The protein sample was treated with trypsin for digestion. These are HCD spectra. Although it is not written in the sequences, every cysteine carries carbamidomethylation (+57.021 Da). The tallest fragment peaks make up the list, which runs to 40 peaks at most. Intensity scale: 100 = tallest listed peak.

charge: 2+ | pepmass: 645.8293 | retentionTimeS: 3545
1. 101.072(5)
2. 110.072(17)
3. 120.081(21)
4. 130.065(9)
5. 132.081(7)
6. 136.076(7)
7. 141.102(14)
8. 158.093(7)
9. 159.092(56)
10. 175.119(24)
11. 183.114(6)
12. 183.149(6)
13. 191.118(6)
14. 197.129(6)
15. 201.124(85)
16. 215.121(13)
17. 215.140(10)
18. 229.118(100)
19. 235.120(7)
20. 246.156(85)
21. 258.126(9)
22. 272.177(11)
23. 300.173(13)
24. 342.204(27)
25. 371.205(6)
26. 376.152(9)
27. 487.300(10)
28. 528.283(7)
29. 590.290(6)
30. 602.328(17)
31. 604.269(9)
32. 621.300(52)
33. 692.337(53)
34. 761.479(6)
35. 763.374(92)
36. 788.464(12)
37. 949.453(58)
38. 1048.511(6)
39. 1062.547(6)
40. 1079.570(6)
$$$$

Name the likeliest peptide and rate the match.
{"DLLWAAPYDAR": "very high"}

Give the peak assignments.
imm(Y) 136.076, y1-NH3 158.093, imm(W) 159.092, y1 175.119, a2 201.124, b2 229.118, y2 246.156, internal-WA 258.126, internal-LW-CO 272.177, internal-LW 300.173, b3 342.204, internal-PYD 376.152, b4 528.283, y5-NH3 604.269, y5 621.300, y6 692.337, y7 763.374, y8 949.453, y9 1062.547

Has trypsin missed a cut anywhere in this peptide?
Missed sites: 0.

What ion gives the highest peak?
mz=229.118; ion=b2; description=the first 2 residues (DL), charge 1+

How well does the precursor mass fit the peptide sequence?
The theoretical value, m/z 645.8275, yields a relative error of +2.8 ppm.